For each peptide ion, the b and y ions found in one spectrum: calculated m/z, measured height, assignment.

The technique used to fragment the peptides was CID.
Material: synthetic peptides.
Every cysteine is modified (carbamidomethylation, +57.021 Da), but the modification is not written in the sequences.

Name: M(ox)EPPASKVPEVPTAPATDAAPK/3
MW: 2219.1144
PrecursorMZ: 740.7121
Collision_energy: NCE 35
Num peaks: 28
277.0853 7 b2
385.7058 3 y8++
386.2398 3 y4
501.2667 2 y5
520.2745 85 y11++
542.2279 8 b5
569.8088 8 y12++
591.2972 62 b11++
602.3144 3 y6
629.2599 3 b6
639.8235 3 b12++
673.3515 3 y7
682.8564 20 y14++
690.3474 5 b13++
725.8660 35 b14++
732.3907 5 y15++
770.4043 50 y8
839.9542 5 y17++
841.4414 10 y9
856.4233 12 b8
923.9991 5 y19++
942.4891 7 y10
953.4761 2 b9
972.5255 100 y20++
988.9854 3 b20++
1039.5419 55 y11
1082.5187 5 b10
1181.5870 37 b11

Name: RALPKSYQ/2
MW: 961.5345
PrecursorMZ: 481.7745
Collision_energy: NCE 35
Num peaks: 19
147.0764 25 y1
219.6448 1 b4++
228.1455 6 b2
283.6923 3 b5++
310.1397 38 y2
327.2083 6 b6++
341.2296 81 b3
368.2054 3 y6++
397.1718 9 y3
403.7240 3 y7++
408.7400 34 b7++
438.2823 18 b4
525.2667 6 y4
566.3773 100 b5
622.3195 40 y5
653.4093 25 b6
735.4036 4 y6
806.4407 5 y7
816.4727 59 b7

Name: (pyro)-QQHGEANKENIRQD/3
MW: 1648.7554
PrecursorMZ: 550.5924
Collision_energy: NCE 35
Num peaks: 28
209.6059 3 y3++
240.0979 6 b2
262.1034 3 y2
374.6541 9 b7++
377.1568 47 b3
387.6907 3 y6++
418.2045 34 y3
434.1783 19 b4
438.7016 3 b8++
451.7382 19 y7++
503.2229 36 b9++
508.7596 12 y8++
531.2885 29 y4
544.2782 17 y9++
560.2443 4 b10++
563.2208 38 b5
608.7994 21 y10++
616.7864 10 b11++
634.2579 32 b6
637.3102 100 y11++
645.3315 97 y5
694.8369 14 b12++
705.8397 21 y12++
748.3009 36 b7
758.8662 4 b13++
774.3741 70 y6
876.3959 14 b8
902.4690 5 y7

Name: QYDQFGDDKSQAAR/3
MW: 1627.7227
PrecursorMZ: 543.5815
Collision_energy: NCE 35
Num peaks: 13
246.1561 8 y2
317.1932 15 y3
330.6930 19 y6++
388.2065 54 y7++
407.1561 8 b3
445.2518 19 y4
474.2307 92 y9++
532.2838 100 y5
535.2147 15 b4
547.7649 8 y10++
611.7942 15 y11++
660.3787 8 y6
669.3077 35 y12++

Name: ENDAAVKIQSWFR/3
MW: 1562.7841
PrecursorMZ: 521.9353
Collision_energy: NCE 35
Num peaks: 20
244.0928 1 b2
298.1530 2 y4++
322.1874 3 y2
359.1198 1 b3
362.1823 3 y5++
418.7243 4 y6++
421.2243 1 b8++
430.1569 1 b4
482.7718 100 y7++
485.2536 2 b9++
501.1940 2 b5
508.2667 3 y3
532.3060 42 y8++
567.8246 82 y9++
595.2987 15 y4
603.3431 11 y10++
660.8566 21 y11++
717.8781 1 y12++
723.3573 7 y5
836.4413 3 y6

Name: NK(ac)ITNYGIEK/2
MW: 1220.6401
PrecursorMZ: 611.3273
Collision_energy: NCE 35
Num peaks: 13
276.1554 4 y2
285.1557 55 b2
389.2395 2 y3
398.2398 32 b3
446.2609 9 y4
499.2875 4 b4
554.3058 8 y9++
723.3672 11 y6
776.3937 4 b6
824.4149 81 y7
937.4989 100 y8
946.4993 2 b8
1075.5419 2 b9